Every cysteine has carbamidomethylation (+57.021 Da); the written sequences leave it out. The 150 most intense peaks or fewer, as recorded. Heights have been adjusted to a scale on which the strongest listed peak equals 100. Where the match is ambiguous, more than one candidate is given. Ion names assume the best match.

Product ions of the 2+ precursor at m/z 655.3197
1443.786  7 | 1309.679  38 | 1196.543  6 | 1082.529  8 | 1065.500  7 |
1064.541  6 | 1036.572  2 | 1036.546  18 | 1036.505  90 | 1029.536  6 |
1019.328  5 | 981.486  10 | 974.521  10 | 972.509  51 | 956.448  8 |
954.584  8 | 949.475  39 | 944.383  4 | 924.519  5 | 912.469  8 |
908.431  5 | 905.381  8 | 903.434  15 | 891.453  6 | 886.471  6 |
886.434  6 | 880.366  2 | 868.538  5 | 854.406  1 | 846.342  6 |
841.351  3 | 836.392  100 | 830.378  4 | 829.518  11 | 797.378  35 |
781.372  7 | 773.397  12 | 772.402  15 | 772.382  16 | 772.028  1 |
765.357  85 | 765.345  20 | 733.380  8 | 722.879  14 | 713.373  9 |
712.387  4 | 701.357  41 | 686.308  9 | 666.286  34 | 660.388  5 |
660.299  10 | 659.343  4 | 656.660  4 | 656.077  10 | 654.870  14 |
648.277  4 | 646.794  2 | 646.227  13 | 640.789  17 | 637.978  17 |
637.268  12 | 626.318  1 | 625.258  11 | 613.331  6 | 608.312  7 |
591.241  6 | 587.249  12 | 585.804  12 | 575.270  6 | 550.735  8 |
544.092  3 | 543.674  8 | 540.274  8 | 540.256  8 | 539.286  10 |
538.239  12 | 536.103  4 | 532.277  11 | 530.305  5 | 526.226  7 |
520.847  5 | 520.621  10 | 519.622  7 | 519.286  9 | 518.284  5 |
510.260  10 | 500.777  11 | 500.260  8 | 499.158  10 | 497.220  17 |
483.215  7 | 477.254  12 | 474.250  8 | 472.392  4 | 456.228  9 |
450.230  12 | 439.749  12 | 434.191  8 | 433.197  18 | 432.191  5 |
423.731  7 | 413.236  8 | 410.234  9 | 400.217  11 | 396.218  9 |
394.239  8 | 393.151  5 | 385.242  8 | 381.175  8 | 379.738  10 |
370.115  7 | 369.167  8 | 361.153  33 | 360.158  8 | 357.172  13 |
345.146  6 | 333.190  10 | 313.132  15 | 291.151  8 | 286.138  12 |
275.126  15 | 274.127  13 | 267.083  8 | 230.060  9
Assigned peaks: 333.190 is y2 | 666.286 is y5 | 765.357 is y6 | 836.392 is y7 | 949.475 is y8 | 1036.505 is y9 | 1196.543 is y10 | 361.153 is b3 | 648.277 is y5-H2O | 701.357 is y6-CH4SO | 972.509 is y9-CH4SO | 456.228 is b4-H2O | 646.794 is parent-NH3++ | 286.138 is internal VEG | 357.172 is internal AVEG | 413.236 is internal LAVE | 432.191 is internal CSLA
Match: LCSLAVEGM[+15.9949]WK
ID confidence: high
Modified residues: oxidation on M9; Molecular formula: C57H92N14O17S2; Calculated monoisotopic mass: 1308.6206 Da; Matched intensity: 36%; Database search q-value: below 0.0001; From protein: NLR family pyrin domain containing 8 (NLRP8, E1BL33); Location: 456-466; Protein's organism: Bos taurus; Neutral mass: 1308.625 Da; Stretches of unproven order: E7-M9, W10-K11

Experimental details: The sample under study is from Bos taurus. The study compares the proteome of bovine embryos developed in vivo (recovered from superovulated, inseminated donors) with embryos produced in vitro, to assess the maternal contribution to early development. Pools of 4 grade-1 embryos at five stages (4-6 cell, 8-12 cell, morula, compact morula, blastocyst) were analysed by label-free quantitative nanoLC-MS/MS, with 3-4 pools per origin and stage. The sample: material: pool of 4 embryos; time: 4-6 cell stage. The peptides result from digestion with trypsin. Instrument for these spectra: timsTOF.